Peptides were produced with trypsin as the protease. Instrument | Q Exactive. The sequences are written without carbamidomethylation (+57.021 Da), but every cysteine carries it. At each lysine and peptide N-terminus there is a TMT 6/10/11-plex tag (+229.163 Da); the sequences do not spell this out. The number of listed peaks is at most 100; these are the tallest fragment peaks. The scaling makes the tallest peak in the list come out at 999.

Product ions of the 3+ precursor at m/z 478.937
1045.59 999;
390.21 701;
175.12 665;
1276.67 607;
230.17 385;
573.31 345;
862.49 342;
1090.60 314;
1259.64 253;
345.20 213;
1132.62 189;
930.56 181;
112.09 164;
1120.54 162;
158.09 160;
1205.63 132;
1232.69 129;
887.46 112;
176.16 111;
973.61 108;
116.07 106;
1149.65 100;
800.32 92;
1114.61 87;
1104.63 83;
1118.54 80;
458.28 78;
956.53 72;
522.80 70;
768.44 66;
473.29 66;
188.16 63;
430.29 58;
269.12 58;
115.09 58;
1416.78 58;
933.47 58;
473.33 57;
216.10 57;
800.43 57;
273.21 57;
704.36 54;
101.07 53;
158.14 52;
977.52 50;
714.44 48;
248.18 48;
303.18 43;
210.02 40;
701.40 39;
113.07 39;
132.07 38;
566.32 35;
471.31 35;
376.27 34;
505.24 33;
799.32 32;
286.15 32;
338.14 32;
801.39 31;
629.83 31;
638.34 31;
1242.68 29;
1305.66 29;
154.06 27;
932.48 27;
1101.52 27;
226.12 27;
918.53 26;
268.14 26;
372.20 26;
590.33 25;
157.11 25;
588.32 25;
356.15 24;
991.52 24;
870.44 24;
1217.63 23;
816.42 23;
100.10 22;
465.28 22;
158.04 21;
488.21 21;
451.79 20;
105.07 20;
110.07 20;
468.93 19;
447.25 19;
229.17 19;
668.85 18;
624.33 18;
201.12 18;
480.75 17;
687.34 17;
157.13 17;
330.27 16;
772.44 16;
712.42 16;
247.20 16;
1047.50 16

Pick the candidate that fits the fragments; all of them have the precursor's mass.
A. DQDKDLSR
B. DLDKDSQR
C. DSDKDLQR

B
Ion types: b and y; matched: 3 for A, 13 for B and 5 for C.

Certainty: 99%
Fragment annotation: 175.12 (y1), 303.18 (y2), 390.21 (y3), 505.24 (y4), 862.49 (y5), 977.52 (y6), 1090.60 (y7), 345.20 (b1), 458.28 (b2), 573.31 (b3), 930.56 (b4), 1045.59 (b5), 1132.62 (b6), 157.11 (y1-H2O), 158.09 (y1-NH3), 286.15 (y2-NH3), 372.20 (y3-H2O), 488.21 (y4-NH3), 480.75 (y6-NH3²⁺), 1114.61 (b6-H2O), 1242.68 (b7-H2O), 430.29 (a2), 1104.63 (a6), 216.10 (internal SQ), 473.29 (internal DK), 588.32 (internal DKD), 701.40 (internal LDKD), 101.07 (Imm-Q), 112.09 (Imm-R-NH3), 230.17 (intact tag)